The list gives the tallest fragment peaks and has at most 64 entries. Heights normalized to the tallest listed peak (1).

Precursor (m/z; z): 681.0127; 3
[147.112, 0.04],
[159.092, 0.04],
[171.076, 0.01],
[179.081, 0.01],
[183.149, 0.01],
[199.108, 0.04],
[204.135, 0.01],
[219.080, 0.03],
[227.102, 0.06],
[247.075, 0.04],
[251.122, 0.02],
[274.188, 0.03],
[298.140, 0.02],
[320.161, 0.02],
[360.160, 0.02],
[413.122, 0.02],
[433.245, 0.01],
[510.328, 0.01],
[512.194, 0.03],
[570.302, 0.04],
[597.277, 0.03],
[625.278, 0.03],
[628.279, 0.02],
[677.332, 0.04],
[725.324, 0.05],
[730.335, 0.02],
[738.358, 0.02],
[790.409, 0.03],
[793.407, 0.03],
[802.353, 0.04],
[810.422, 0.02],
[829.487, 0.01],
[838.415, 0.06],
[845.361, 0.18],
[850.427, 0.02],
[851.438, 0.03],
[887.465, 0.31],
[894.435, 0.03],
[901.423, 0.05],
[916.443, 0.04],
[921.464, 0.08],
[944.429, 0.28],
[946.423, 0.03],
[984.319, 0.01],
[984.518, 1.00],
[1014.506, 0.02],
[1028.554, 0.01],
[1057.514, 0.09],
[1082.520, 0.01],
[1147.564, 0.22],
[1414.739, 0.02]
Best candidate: (+43.01)-YLLHC(+57.02)DVIPPLC(+57.02)EQLK
Confidence: fairly high
Modified residues: carbamylation on the N-terminus, carbamidomethylation on C5 and carbamidomethylation on C12 | Formula: C91H145N23O26S2 | Monoisotopic mass: 2040.0173 Da | Matched intensity: 66% | Source protein: Importin subunit alpha (NEMVEDRAFT_v1g195115, A7T055) | Position in protein: 405-420 | Organism: Nematostella vectensis
Assignments: 147.112 is y1; 677.332 is y5; 790.409 is y6; 887.465 is y7; 984.518 is y8; 320.161 is b2; 433.245 is b3; 570.302 is b4; 730.335 is b5; 845.361 is b6; 944.429 is b7; 1057.514 is b8; 179.081 is a1; 413.122 is internal-HC(+57.02)D; 512.194 is internal-HC(+57.02)DV; 628.279 is internal-PLC(+57.02)EQ; 725.324 is internal-PPLC(+57.02)EQ

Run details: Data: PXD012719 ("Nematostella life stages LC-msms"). This sample is of Nematostella vectensis origin. Protease for the digest: trypsin. Which instrument? Q Exactive. Where isotope peaks gave a fragment's charge, it was converted to its singly charged m/z.